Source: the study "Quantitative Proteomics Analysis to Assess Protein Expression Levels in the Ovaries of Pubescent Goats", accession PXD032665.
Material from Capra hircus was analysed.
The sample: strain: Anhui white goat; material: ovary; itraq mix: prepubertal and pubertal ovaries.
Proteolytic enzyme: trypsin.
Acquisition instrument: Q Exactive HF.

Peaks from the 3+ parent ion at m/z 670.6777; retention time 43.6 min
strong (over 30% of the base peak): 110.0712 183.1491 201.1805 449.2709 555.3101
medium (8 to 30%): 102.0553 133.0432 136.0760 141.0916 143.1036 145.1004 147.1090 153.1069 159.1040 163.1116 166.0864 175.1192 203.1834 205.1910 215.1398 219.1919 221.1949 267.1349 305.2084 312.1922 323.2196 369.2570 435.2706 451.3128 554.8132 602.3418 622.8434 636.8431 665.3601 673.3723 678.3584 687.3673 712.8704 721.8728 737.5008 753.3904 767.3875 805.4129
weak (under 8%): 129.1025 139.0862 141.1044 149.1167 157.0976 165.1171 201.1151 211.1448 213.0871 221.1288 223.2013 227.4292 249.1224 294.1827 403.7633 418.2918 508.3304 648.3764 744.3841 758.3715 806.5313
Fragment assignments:
166.0864: y1
267.1349: y2
737.5008: b1
369.2570: b1^2
449.2709: b2^2
555.3101: b4^2
636.8431: b5^2
687.3673: b6^2
767.3875: b7^2
249.1224: y2-H2O
678.3584: b6-H2O^2
758.3715: b7-H2O^2
312.1922: internal PIT
133.0432: imm(C(cam))
136.0760: imm(Y)
305.2084: whole tag
Rank 1: [+304.2054]-K[+304.2054]C[+57.0215]PDYTC[+57.0215]PITF (prob. 99%)
Modifications: an iTRAQ 8-plex tag on the N-terminus, an iTRAQ 8-plex tag on K1, carbamidomethylation on C2 and carbamidomethylation on C7 | Chemical formula: C76[13C]14H140N20[15N]2O25S2 | Monoisotopic mass: 2009.0212 Da | Backbone bonds with an ion: 8 of 10 | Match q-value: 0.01 | Neutral mass: 2009.011 Da | Specificity: one end was not made by the enzyme | Residues the ladder does not order: P3-D4, P8-I9